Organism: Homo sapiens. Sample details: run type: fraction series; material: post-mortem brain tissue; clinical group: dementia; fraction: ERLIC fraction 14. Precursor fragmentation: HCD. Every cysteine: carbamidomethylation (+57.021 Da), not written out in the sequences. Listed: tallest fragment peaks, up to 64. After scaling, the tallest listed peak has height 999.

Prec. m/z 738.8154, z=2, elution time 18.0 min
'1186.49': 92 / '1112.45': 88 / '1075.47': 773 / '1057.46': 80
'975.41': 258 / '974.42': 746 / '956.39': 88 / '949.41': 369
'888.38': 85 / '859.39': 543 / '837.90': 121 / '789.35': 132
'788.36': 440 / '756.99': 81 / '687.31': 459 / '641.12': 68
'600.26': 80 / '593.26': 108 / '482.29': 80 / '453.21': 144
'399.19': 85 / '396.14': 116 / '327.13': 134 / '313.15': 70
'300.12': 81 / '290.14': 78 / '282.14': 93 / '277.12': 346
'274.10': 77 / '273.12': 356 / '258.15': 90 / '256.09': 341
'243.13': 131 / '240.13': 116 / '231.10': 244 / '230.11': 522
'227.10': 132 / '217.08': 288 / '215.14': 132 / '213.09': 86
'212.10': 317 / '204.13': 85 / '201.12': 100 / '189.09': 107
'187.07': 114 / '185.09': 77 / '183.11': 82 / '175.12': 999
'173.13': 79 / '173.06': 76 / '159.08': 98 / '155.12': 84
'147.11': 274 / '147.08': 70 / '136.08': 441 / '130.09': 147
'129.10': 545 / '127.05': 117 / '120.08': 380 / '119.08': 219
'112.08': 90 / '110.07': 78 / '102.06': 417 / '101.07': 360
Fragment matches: 101.07 = Imm-Q | 120.08 = Imm-F | 136.08 = Imm-Y | 159.08 = int. DA-CO | 173.06 = b(2) | 175.12 = y(1) | 187.07 = int. DA | 189.09 = int. TS | 212.10 = int. TQ-H2O | 217.08 = int. DT | 230.11 = int. TQ | 256.09 = b(3)-H2O | 273.12 = y(2)-NH3 | 274.10 = b(3) | 290.14 = y(2) | 453.21 = y(3) | 593.26 = y(10)-H2O²⁺ | 687.31 = y(5) | 788.36 = y(6) | 859.39 = y(7) | 974.42 = y(8) | 1057.46 = y(9)-H2O | 1075.47 = y(9) | 1186.49 = y(10)-NH3
Candidate: GDTQTDATSFYDR [99%]
PTMs: none
Molecular formula: C61H89N17O26
Monoisotopic mass: 1475.6165 Da
Cleavages seen: 10 of 12
Taxon: Homo sapiens
Observed mass: 1475.616 Da
Order not shown by the fragments: G1-D2, S9-F10